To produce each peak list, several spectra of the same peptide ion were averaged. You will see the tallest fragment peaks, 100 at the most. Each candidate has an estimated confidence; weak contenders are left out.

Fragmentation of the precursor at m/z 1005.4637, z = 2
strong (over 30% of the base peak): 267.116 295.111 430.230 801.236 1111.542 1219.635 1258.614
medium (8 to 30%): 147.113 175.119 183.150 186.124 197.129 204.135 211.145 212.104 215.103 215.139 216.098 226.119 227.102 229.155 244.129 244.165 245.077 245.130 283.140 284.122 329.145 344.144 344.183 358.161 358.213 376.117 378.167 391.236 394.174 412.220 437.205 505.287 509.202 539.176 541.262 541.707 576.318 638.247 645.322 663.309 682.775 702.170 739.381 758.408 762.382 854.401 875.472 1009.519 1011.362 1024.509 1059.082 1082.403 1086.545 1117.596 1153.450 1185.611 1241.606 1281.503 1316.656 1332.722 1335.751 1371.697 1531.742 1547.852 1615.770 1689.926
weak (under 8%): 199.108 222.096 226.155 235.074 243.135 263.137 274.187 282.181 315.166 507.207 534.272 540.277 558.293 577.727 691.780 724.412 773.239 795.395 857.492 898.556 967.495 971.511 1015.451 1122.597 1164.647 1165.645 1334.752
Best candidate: MYVDEIF(+0.98)SGLDYANFPK
Estimated probability: 0.99
Modifications: deamidation on F7 | Molecular formula: C94H132N18O29S | Share of listed intensity explained: 26% | Protein: GTP cyclohydrolase 1 (folE, P0A6T5) | Position in protein: 70-86 | Stretches of unproven order: M1-Y2, I6-F7
Interpreted peaks: 147.113 y1 | 226.155 y2-H2O | 244.165 y2 | 267.116 a2 | 295.111 b2 | 344.144 internal-VDE | 358.161 internal-DEI | 378.167 internal-YVD | 391.236 y3 | 394.174 b3 | 505.287 y4 | 507.207 internal-YVDE | 509.202 b4 | 576.318 y5 | 638.247 b5 | 739.381 y6 | 854.401 y7 | 967.495 y8 | 1024.509 y9 | 1111.542 y10 | 1241.606 y11-H2O

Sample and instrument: Source organism: Escherichia coli. Fragmented by HCD.